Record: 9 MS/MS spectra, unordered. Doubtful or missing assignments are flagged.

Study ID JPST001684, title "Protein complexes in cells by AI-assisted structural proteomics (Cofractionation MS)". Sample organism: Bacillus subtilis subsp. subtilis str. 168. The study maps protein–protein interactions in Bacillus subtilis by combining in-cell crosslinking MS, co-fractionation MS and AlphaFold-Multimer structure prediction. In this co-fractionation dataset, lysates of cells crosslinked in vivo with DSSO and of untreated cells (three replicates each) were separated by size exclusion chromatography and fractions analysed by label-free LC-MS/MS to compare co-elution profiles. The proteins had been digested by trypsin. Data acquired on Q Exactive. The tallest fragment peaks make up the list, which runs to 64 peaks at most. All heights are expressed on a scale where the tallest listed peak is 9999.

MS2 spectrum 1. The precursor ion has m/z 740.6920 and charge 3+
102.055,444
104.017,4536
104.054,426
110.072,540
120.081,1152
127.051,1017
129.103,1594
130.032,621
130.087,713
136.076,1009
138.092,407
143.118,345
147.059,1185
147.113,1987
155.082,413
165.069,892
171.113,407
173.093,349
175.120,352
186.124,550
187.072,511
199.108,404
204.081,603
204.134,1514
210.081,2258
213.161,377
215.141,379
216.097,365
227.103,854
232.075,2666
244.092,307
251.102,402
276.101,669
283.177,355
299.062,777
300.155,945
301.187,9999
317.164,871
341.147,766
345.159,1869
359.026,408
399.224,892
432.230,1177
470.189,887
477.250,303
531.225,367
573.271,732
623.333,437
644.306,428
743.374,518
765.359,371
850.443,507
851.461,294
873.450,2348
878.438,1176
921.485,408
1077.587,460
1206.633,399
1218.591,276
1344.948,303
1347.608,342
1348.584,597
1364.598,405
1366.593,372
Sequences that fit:
1. C(+71.04)GIGEIVIPENEPGSSIMPGK, carrying a sodium ion in place of a proton (+21.982 Da) at an undetermined site, probability 0.40
2. something else, probability 0.60
Observed mass: 2219.054 Da
Annotated peaks: 102.055 imm(E), 104.054 imm(M), 129.103 y1-H2O, 130.087 y1-NH3, 143.118 GI-CO internal, 147.059 a1, 147.113 y1, 155.082 PG internal, 171.113 GI internal, 186.124 y2-H2O, 187.072 GE internal, 199.108 EP-CO internal, 204.081 a2, 204.134 y2, 213.161 IV internal, 216.097 NE-CO internal, 227.103 EP internal, 232.075 b2, 244.092 NE internal, 283.177 y3-H2O, 300.155 IGE internal, 301.187 y3, 317.164 a3, 341.147 NEP internal, 345.159 b3, 399.224 GEIV internal, 432.230 y4, 531.225 b5, 573.271 PGSSIM internal, 644.306 b6, 743.374 b7, 873.450 y9, 1218.591 b11, 1347.608 b12, 1364.598 y13

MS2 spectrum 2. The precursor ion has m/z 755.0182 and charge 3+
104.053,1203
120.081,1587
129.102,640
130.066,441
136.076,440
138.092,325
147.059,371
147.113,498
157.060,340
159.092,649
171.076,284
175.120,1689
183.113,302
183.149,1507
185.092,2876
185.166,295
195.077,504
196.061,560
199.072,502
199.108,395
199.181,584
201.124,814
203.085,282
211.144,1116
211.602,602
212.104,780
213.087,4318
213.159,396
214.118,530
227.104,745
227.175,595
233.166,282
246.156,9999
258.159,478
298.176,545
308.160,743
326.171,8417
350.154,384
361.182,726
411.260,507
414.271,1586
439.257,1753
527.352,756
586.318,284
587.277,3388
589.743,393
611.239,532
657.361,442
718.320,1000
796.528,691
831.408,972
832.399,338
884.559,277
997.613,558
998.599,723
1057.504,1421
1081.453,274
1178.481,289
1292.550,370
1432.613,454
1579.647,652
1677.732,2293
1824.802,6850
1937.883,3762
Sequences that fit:
1. DPIIFAMANPNPEIMPEDAR with a sodium ion in place of a proton (+21.982 Da) (unlocalised), probability 0.90
Observed mass: 2262.033 Da
Annotated peaks: 104.053 imm(M), 120.081 imm(F), 175.120 y1, 183.149 PI-CO internal, 185.092 a2, 195.077 b2-H2O, 199.108 PE-CO internal, 199.181 II-CO internal, 203.085 AM internal, 211.144 PI internal, 212.104 NP internal, 213.087 b2, 227.104 PE internal, 227.175 II internal, 246.156 y2, 298.176 a3, 308.160 b3-H2O, 326.171 b3, 350.154 FAM internal, 361.182 y3, 411.260 a4, 439.257 b4, 586.318 b5, 587.277 y5, 657.361 b6, 718.320 y6, 831.408 y7, 1677.732 y15, 1824.802 y16, 1937.883 y17

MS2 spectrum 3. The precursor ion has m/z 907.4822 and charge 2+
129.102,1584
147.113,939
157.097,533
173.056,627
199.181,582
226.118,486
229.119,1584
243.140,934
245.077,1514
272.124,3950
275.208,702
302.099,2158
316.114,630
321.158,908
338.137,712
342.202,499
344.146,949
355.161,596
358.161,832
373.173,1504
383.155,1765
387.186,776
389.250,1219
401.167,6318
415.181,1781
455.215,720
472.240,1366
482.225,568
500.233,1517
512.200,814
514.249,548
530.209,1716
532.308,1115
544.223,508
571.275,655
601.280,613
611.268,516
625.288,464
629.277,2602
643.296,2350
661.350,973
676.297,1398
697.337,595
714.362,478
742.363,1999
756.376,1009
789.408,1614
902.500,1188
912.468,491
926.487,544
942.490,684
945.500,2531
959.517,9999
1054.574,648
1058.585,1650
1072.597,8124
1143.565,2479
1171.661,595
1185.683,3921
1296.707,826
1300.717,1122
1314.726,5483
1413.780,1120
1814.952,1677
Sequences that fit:
1. VGDEVEIIGLQEE(+14.02)NKK, probability 0.85
2. something else, probability 0.15
Precursor mass error: +1.6 ppm
Observed mass: 1812.950 Da
Annotated peaks: 129.102 a2, 147.113 y1, 157.097 b2, 173.056 GD internal, 229.119 EV internal, 245.077 DE internal, 272.124 b3, 275.208 y2, 302.099 GDE internal, 342.202 VEI internal, 344.146 DEV internal, 358.161 EVE internal, 373.173 a4, 383.155 b4-H2O, 389.250 y3, 401.167 b4, 472.240 a5, 482.225 b5-H2O, 500.233 b5, 514.249 LQEE(+14.02) internal, 532.308 y4, 601.280 a6, 611.268 b6-H2O, 629.277 b6, 661.350 y5, 714.362 a7, 742.363 b7, 789.408 y6, 902.500 y7, 912.468 b9, 942.490 y8-NH3, 959.517 y8, 1072.597 y9, 1185.683 y10, 1296.707 y11-H2O, 1314.726 y11

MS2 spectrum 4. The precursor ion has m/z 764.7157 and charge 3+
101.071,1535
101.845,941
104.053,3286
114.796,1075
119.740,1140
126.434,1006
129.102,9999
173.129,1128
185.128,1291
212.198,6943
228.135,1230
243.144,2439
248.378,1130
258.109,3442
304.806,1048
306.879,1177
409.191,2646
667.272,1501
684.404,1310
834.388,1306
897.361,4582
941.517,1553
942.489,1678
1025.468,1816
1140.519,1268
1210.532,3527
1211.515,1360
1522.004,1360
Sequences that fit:
1. RAGINTVQELANKTEE(+14.02)DMMK, probability 0.25
2. RAGINTVQELANKTEED(+14.02)MMK, probability 0.10
3. something else, probability 0.65
Observed mass: 2291.125 Da
Annotated peaks (top candidate): 101.071 imm(Q), 104.053 imm(M), 129.102 y1-H2O, 409.191 y3, 667.272 y5, 897.361 y7, 1025.468 y8, 1210.532 y10

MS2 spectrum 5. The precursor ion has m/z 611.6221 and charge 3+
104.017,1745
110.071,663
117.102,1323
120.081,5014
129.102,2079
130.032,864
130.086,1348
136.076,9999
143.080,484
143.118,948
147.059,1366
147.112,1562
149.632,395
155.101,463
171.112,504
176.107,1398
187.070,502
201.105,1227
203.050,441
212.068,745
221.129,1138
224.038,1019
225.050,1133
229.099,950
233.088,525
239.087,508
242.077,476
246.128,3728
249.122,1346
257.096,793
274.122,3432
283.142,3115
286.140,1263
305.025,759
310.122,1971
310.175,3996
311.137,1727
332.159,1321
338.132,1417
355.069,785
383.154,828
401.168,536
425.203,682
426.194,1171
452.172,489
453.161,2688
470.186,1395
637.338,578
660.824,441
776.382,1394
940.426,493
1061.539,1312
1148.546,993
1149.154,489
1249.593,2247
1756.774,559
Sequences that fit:
1. VC[+71.0371]YFTSN[+0.9840]GITHIDYK, probability 0.85
2. something else, probability 0.15
Observed mass: 1831.844 Da
Annotated peaks: 110.071 imm(H), 120.081 imm(F), 129.102 y1-H2O, 130.086 y1-NH3, 136.076 imm(Y), 143.118 GI-CO internal, 147.112 y1, 171.112 GI internal, 221.129 FT-CO internal, 246.128 a2, 249.122 FT internal, 274.122 b2, 283.142 YF-CO internal, 286.140 N[+0.9840]GI internal, 310.175 y2, 311.137 YF internal, 425.203 y3, 776.382 y6, 1061.539 y9, 1148.546 y10, 1249.593 y11

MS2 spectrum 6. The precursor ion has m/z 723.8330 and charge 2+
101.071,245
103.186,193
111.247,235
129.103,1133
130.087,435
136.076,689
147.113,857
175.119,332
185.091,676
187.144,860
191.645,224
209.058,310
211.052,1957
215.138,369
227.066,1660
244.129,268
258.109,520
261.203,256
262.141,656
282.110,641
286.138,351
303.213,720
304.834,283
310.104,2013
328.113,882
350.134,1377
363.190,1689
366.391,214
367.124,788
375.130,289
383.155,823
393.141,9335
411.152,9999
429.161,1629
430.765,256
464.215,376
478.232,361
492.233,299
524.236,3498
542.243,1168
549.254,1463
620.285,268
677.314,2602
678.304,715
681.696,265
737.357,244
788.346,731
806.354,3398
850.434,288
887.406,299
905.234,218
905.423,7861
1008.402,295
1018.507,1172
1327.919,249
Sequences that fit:
1. EN(-17.03)TTIVEGAGETDK, probability 0.75
2. something else, probability 0.25
Observed mass: 1445.651 Da
Annotated peaks: 129.103 y1-H2O, 130.087 y1-NH3, 147.113 y1, 187.144 TI-CO internal, 209.058 b2-H2O, 215.138 TI internal, 227.066 b2, 244.129 y2-H2O, 258.109 EGA internal, 262.141 y2, 286.138 VEG internal, 310.104 b3-H2O, 328.113 b3, 363.190 y3, 411.152 b4-H2O, 429.161 b4, 492.233 y4, 524.236 b5-H2O, 542.243 b5, 549.254 y5, 620.285 y6, 677.314 y7, 788.346 y8-H2O, 806.354 y8, 887.406 y9-H2O, 905.423 y9, 1018.507 y10

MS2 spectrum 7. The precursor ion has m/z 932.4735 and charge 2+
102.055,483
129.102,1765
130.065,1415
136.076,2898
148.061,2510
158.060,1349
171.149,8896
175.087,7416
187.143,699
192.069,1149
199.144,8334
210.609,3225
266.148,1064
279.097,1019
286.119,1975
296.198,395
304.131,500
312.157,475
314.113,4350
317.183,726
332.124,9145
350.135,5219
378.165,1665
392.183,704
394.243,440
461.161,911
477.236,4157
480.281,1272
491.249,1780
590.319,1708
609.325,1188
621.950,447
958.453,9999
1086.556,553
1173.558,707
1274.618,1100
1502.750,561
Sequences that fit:
1. VVYDITSKPPATIEW(+15.99)E, probability 0.75
2. something else, probability 0.25
Observed mass: 1862.932 Da
Annotated peaks: 102.055 imm(E), 136.076 imm(Y), 148.061 y1, 171.149 a2, 199.144 b2, 266.148 PPA internal, 279.097 YD internal, 317.183 TSK internal, 332.124 y2-H2O, 350.135 y2, 378.165 VYD internal, 392.183 YDI internal, 394.243 KPPA internal, 461.161 y3-H2O, 477.236 b4, 480.281 PPATI internal, 491.249 VYDI internal, 590.319 b5, 609.325 PPATIE internal, 958.453 y8, 1086.556 y9, 1274.618 y11, 1502.750 y13

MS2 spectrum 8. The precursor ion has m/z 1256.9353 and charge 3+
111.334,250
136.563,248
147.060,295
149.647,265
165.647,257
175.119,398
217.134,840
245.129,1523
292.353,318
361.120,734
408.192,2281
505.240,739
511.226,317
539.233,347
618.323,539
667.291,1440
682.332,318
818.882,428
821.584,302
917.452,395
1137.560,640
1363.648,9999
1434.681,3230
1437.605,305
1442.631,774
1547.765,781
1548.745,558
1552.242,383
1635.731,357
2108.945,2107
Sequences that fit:
1. PFYMQPASDREDVVLC[+71.0371]ADLIAPEGYGEIIGGSER, probability 0.90
Observed mass: 3767.784 Da
Annotated peaks: 175.119 y1, 217.134 a2, 245.129 b2, 361.120 C[+71.0371]AD internal, 408.192 b3, 505.240 y5, 539.233 b4, 618.323 y6, 667.291 b5, 682.332 y13^2+, 917.452 y9, 1137.560 y11, 1363.648 y13, 1434.681 y14, 1437.605 b12, 1547.765 y15, 1635.731 b14, 2108.945 b18

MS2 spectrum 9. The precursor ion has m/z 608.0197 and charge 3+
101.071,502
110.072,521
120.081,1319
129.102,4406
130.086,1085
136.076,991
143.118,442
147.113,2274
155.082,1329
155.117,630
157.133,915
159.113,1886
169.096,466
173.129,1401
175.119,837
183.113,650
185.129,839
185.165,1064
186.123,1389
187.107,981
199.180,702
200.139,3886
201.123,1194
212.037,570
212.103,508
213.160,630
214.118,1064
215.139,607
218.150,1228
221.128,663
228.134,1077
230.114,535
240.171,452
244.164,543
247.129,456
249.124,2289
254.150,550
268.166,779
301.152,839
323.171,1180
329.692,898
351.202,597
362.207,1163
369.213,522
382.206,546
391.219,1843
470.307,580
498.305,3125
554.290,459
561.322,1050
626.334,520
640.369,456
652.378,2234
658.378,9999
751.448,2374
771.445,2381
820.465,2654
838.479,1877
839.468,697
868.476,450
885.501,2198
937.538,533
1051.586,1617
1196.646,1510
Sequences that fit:
1. KGVNVPGVSVNLPGITE(+14.02)K, probability 0.90
Precursor mass error: +0.7 ppm
Observed mass: 1821.037 Da
Annotated peaks: 129.102 y1-H2O, 130.086 y1-NH3, 147.113 y1, 155.082 PG internal, 169.096 b2-NH3, 186.123 b2, 187.107 y3-H2O^2+, 200.139 NL-CO internal, 214.118 VN internal, 215.139 IT internal, 228.134 NL internal, 254.150 VPG internal, 268.166 b3-NH3, 301.152 SVN internal, 329.692 y6^2+, 369.213 PGIT internal, 382.206 b4-NH3, 391.219 y3, 470.307 a5, 498.305 b5, 554.290 PGVSVN internal, 561.322 y5, 640.369 y6-H2O, 652.378 b7, 658.378 y6, 751.448 b8, 820.465 b9-H2O, 838.479 b9, 868.476 y8-NH3, 885.501 y8, 937.538 b10, 1051.586 b11